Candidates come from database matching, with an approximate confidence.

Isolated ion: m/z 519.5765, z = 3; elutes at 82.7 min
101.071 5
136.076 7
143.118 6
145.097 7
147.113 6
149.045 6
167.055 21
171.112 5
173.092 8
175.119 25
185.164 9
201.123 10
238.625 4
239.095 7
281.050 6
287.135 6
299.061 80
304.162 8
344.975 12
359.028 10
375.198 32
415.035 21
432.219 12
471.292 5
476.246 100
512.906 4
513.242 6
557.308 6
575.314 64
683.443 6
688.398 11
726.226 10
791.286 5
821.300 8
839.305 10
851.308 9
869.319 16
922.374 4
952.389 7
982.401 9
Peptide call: ASQSLESLLVTAER with an iron(III) ion in place of three protons (+52.911 Da) (unlocalised)
Reliability: strong, 90%
Precursor neutral mass: 1555.708 Da
Fragment assignments:
101.071: imm(Q)
145.097: TA-CO internal
173.092: TA internal
175.119: y1
201.123: SL internal
238.625: y4²⁺
287.135: b3
304.162: y2
375.198: y3
476.246: y4
557.308: y5-H2O
575.314: y5
688.398: y6
851.308: b8-H2O
869.319: b8
982.401: b9

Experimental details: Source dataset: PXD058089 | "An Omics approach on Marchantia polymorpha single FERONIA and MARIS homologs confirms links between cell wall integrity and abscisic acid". Organism: Marchantia polymorpha. Experimental condition: run type: fraction series; material: thallus with rhizoids; pooled conditions: Tak-1, Tak-2, Mpfer-1, Mpmri-1; extract: strong cation exchange fractionation; fraction: SCX fraction 7. Enzyme used for proteolysis: trypsin. Fragment spectra were generated by HCD and measured on Q Exactive Plus.